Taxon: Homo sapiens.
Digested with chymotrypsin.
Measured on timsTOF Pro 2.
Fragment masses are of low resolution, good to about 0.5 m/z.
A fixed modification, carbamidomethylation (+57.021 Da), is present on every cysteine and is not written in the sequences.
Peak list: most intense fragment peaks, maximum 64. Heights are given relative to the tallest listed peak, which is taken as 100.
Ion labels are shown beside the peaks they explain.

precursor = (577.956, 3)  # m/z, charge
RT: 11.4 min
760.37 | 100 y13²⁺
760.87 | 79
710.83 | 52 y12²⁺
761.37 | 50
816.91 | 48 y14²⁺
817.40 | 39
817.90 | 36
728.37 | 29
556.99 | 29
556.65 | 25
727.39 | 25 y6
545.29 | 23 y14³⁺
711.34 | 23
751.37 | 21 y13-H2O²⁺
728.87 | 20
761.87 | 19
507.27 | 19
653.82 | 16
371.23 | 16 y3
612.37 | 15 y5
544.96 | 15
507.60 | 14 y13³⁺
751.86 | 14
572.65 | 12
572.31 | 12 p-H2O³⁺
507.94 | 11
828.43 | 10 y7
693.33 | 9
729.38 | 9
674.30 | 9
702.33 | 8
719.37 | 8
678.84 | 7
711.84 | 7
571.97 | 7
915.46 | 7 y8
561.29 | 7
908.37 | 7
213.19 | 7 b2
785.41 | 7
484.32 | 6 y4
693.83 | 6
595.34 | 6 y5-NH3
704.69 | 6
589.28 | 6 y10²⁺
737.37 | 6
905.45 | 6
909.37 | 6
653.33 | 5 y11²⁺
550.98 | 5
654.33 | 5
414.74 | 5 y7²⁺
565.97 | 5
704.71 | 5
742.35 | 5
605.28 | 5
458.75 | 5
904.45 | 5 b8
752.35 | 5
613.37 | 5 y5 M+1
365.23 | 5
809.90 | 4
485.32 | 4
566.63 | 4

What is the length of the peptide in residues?
Peptide length = 15 residues.

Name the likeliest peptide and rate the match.
VLVDKM[Oxidation]DSTDQISKH
P(correct): 99%

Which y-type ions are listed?
y3, y4, y5, y6, y7, y8, y10, y11, y12, y13 and y14.

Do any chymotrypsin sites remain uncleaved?
Yes; the enzyme missed 1, after L2.